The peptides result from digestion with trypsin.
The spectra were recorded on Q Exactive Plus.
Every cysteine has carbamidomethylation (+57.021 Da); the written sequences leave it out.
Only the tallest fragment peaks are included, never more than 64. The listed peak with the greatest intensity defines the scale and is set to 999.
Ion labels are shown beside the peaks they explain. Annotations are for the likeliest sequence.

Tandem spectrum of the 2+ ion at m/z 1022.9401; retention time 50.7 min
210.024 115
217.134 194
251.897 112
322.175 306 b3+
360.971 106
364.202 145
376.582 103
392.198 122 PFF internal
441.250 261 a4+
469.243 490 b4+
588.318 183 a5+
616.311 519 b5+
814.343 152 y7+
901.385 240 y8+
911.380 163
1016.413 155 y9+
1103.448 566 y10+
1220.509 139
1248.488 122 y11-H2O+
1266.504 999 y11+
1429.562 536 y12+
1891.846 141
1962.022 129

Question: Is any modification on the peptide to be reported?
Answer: Yes: cyclisation to pyroglutamate on the N-terminus.

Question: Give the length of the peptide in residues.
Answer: Length: 17 residues.

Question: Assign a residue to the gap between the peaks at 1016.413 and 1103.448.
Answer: Here the gap is 87.035, a match for serine (S) with its residue mass of 87.032.

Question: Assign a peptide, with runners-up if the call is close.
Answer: [-17.0265]-QLPFFYYSDSPCESHGK
Match confidence: confident, 99%
Next best: none found